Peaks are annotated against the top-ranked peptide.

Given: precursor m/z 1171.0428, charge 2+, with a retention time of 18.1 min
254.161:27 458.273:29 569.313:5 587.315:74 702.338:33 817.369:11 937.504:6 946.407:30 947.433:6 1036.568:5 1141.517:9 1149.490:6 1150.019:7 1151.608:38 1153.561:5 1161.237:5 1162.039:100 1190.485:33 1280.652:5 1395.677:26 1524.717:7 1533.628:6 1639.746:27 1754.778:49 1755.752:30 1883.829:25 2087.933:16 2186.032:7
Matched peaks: 458.273 = y4, 587.315 = y5, 702.338 = y6, 817.369 = y7, 946.407 = y8, 1190.485 = y10, 1533.628 = y13, 2087.933 = y18, 254.161 = b2, 937.504 = b8, 1036.568 = b9, 1151.608 = b10, 1280.652 = b11, 1395.677 = b12, 1524.717 = b13, 1639.746 = b14, 1754.778 = b15, 1883.829 = b16, 1162.039 = parent-H2O++
Proposed peptides:
* RPQVVVEEVDEDEDDEPVSR	confident
Chemical formula: C96H153N27O41
Intensity explained: 87%
Bonds covered: 11 of 19
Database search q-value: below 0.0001
Organism: Myxococcus xanthus

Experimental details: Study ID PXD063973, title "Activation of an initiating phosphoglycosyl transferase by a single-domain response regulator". organism=Myxococcus xanthus DK 1622. Sample details: strain: DK1622 background; material: cells. Digestion: trypsin. Run on Orbitrap Exploris 480, fragmented with HCD.